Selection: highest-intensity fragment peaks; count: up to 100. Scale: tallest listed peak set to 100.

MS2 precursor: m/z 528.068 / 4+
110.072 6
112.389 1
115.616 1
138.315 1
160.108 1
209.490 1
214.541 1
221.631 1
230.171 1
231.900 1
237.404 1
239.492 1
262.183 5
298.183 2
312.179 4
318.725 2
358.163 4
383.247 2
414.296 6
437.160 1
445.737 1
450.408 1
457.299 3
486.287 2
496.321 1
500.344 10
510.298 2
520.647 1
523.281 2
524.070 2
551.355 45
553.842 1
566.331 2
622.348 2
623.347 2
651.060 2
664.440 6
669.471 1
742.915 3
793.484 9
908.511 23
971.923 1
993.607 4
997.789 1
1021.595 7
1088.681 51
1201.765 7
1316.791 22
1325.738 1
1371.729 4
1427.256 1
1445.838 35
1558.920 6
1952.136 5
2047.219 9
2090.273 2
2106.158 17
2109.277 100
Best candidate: (+229.16)-ALHIEDLPEK(+229.16)EK(+229.16) (99%)
Modified residues: a TMT 6/10/11-plex tag on the N-terminus, a TMT 6/10/11-plex tag on K10 and a TMT 6/10/11-plex tag on K12 | Elemental formula: C87[13C]12H164N19[15N]3O27 | Monoisotopic mass: 2108.2450 Da | Share of listed intensity explained: 76% | Cleavages seen: 7 of 11 | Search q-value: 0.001 | Protein match: Guanine nucleotide-binding protein G(I)/G(S)/G(O) subunit gamma-11 (Gng11, P61953) | Residues: 3-14 | Protein's organism: Mus musculus | Specificity: one end was not made by the enzyme | Order not shown by the fragments: A1-L2, E9-K12
Peaks accounted for:
110.07 imm(H)
230.17 intact tag
358.16 internal IED
414.30 b2
496.32 y4++
551.36 b3
664.44 b4
793.48 b5
908.51 b6
993.61 a7
1021.60 b7
1088.68 y5
1201.77 y6
1316.79 y7
1445.84 y8
1558.92 y9
2109.28 parent

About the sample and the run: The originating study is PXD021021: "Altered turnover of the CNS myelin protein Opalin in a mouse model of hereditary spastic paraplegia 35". The sample originates from Mus musculus. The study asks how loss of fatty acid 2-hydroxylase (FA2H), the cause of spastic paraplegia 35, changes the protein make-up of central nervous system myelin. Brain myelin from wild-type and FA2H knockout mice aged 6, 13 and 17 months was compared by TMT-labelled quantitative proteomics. Sample conditions: material: brain myelin; mixed conditions: wild type and FA2H knockout at 6, 13 and 17 months. Proteins were subjected to digestion with trypsin. Note that the instrument was LTQ Orbitrap Velos. The software merged each recognised isotope cluster into one peak at charge 1.